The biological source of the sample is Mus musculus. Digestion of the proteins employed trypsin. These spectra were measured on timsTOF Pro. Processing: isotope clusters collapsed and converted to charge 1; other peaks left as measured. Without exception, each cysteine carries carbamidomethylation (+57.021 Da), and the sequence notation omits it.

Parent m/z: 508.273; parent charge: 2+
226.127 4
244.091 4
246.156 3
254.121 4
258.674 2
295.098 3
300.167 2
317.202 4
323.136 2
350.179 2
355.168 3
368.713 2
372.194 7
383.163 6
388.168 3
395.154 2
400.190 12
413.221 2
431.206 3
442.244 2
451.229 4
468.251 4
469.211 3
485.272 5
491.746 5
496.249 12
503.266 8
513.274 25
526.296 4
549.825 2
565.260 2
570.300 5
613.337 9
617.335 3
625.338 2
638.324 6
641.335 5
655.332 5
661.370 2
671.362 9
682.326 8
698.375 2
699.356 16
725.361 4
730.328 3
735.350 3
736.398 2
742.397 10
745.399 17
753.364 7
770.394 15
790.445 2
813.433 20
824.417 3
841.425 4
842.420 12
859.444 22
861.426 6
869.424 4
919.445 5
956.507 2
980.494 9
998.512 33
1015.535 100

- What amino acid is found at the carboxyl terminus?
  R, that is, arginine.

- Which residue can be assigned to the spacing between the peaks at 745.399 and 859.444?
  Observed 114.045, residue mass 114.043, matched to asparagine (N).

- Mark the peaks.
  246.156 (y2); 503.266 (y4); 745.399 (y6); 859.444 (y7); 400.190 (b3); 513.274 (b4); 699.356 (b5); 350.179 (b5²⁺); 770.394 (b6); 841.425 (b7); 300.167 (y3-NH3); 842.420 (y7-NH3); 254.121 (b2-NH3); 383.163 (b3-NH3); 496.249 (b4-NH3); 682.326 (b5-NH3); 753.364 (b6-NH3); 824.417 (b7-NH3); 372.194 (a3); 671.362 (a5); 742.397 (a6); 813.433 (a7); 1015.535 (prec); 442.244 (internal LWAA)

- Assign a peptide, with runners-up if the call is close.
  RNELWAAR
ID confidence: 99%

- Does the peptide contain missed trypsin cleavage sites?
  No cut occurred after R1, so the count is 1.

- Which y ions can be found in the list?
  y2, y4, y6 and y7.